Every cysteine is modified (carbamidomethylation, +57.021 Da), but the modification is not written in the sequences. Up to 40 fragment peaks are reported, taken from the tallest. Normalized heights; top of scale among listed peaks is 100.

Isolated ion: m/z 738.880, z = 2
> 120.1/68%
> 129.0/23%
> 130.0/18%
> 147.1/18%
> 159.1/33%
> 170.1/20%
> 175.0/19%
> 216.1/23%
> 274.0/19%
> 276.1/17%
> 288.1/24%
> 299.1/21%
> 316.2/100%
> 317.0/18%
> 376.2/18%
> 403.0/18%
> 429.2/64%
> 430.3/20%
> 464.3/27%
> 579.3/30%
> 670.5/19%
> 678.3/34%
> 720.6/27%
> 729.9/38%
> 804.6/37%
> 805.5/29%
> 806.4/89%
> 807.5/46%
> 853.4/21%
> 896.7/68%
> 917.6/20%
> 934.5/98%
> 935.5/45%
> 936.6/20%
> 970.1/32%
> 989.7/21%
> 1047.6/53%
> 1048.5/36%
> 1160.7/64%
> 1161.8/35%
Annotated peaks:
m/z 1161.8: y10
m/z 316.2: b2 +WE
m/z 934.5: b7
m/z 1047.6: b8 +L
m/z 1160.7: b9 +L
m/z 288.1: a2
m/z 729.9: precursor-H2O++
m/z 935.5: b7 isotope
m/z 1048.5: b8 isotope
Plausible peptides:
1. WECKNDTLLGIK, probable
2. WELLQQVDTSTR via the M+1 peak, unlikely
The evidence is split between these peptides.
Modified residues: only the fixed ones; Chemical formula: C65H105N17O20S; Calculated monoisotopic mass: 1475.7443 Da; Intensity explained: 35%; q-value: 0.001; From protein: Macrophage mannose receptor 1 (MRC1, P22897)

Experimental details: organism=Homo sapiens. Recorded for this sample: material: neuron-derived exosomes from blood plasma; clinical group: Parkinson disease; extract: L1CAM immunocapture, S-trap tryptic digest. The proteins underwent trypsin digestion. The fragmentation method was HCD, and the measurements were made on Orbitrap Fusion. Fragment tolerance: 0.5 m/z.